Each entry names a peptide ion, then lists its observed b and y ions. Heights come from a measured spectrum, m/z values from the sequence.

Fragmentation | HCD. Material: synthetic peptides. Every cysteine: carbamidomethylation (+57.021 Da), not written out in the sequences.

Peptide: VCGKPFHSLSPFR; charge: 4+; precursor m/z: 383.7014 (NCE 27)
175.119, 19.1 [y1]
210.124, 33.5 [y3++]
253.640, 5.4 [y4++]
260.106, 16.7 [b2]
276.139, 1.3 [b7+++]
317.128, 1.4 [b3]
322.187, 29.3 [y2]
363.194, 1.8 [y9+++]
371.855, 4.0 [b10+++]
413.705, 9.1 [b7++]
419.240, 100.0 [y3]
422.227, 8.1 [y7++]
424.900, 1.9 [y11+++]
457.221, 28.8 [b8++]
478.243, 27.2 [y12+++]
495.761, 1.8 [y8++]
506.272, 51.4 [y4]
513.763, 2.9 [b9++]
544.288, 15.3 [y9++]
557.279, 3.5 [b10++]
608.335, 2.0 [y10++]
619.356, 11.8 [y5]
636.846, 2.3 [y11++]
706.388, 22.3 [y6]
843.447, 2.5 [y7]
990.516, 0.8 [y8]

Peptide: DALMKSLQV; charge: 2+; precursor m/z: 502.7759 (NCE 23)
118.086, 35.5 [y1]
187.071, 66.2 [b2]
246.145, 15.5 [y2]
300.155, 59.7 [b3]
409.744, 35.9 [y7++]
431.196, 9.3 [b4]
444.236, 17.9 [b8++]
446.261, 2.6 [y4]
559.291, 2.7 [b5]
574.356, 40.2 [y5]
646.323, 7.3 [b6]
705.396, 100.0 [y6]
759.407, 31.8 [b7]
818.480, 63.9 [y7]
887.466, 51.2 [b8]

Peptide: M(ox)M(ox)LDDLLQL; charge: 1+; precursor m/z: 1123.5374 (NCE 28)
295.078, 30.6 [b2]
408.162, 20.8 [b3]
523.189, 31.1 [b4]
638.216, 92.6 [b5]
751.300, 100.0 [b6]
864.384, 76.8 [b7]
992.443, 25.2 [b8]

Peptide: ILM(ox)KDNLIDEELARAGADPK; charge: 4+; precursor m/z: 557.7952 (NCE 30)
147.113, 12.0 [y1]
180.100, 1.6 [y3++]
227.175, 9.5 [b2]
244.166, 100.0 [y2]
366.191, 1.8 [b6++]
374.211, 1.5 [b3]
422.733, 5.3 [b7++]
449.759, 1.0 [y9++]
462.240, 0.9 [y13+++]
479.276, 0.8 [b8++]
514.280, 3.6 [y10++]
536.789, 2.5 [b9++]
557.631, 7.4 [b14+++]
558.288, 26.0 [y6]
578.801, 4.6 [y11++]
601.310, 2.0 [b10++]
617.333, 1.6 [b5]
618.990, 1.2 [y17+++]
636.315, 27.2 [y12++]
662.338, 2.1 [b18+++]
665.832, 2.1 [b11++]
668.002, 7.3 [y18+++]
692.857, 8.9 [y13++]
705.697, 9.4 [y19+++]
722.374, 1.5 [b12++]
731.376, 9.1 [b6]
844.460, 16.4 [b7]
927.981, 1.6 [y17++]
957.544, 1.6 [b8]

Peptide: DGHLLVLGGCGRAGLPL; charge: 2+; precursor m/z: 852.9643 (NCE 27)
132.102, 6.6 [y1]
229.155, 86.6 [y2]
310.115, 72.5 [b3]
423.199, 80.3 [b4]
536.283, 89.3 [b5]
635.351, 88.4 [b6]
682.349, 31.5 [b14++]
683.420, 6.8 [y7]
738.891, 65.9 [b15++]
748.435, 40.7 [b7]
766.940, 11.8 [y15++]
795.451, 14.2 [y16++]
805.457, 10.4 [b8]
843.451, 43.3 [y8]
900.472, 21.9 [y9]
957.493, 100.0 [y10]
1070.578, 83.6 [y11]
1169.646, 49.2 [y12]
1282.730, 29.0 [y13]
1395.814, 8.3 [y14]
1476.774, 12.6 [b15]

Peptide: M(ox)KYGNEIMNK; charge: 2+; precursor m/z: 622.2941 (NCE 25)
147.113, 12.6 [y1]
261.156, 32.1 [y2]
276.138, 46.2 [b2]
370.158, 0.8 [b6++]
392.196, 26.0 [y3]
426.700, 1.9 [b7++]
439.201, 26.2 [b3]
496.222, 3.1 [b4]
505.280, 12.8 [y4]
548.776, 9.3 [y9++]
549.241, 1.2 [b9++]
610.265, 3.4 [b5]
634.323, 6.1 [y5]
739.308, 11.6 [b6]
748.366, 5.3 [y6]
805.387, 50.4 [y7]
852.392, 18.2 [b7]
968.451, 100.0 [y8]
983.432, 19.6 [b8]
1096.546, 5.4 [y9]
1097.475, 10.3 [b9]

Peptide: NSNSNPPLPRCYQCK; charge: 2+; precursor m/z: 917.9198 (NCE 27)
202.082, 22.2 [b2]
307.143, 17.4 [y2]
403.157, 13.6 [b4]
611.297, 16.0 [y9++]
659.823, 76.3 [y10++]
716.845, 18.6 [y11++]
760.361, 15.0 [y12++]
817.382, 19.0 [y13++]
844.867, 14.1 [b14++]
860.898, 19.8 [y14++]
1011.450, 48.3 [y7]
1221.587, 30.4 [y9]
1318.640, 100.0 [y10]
1432.682, 13.8 [y11]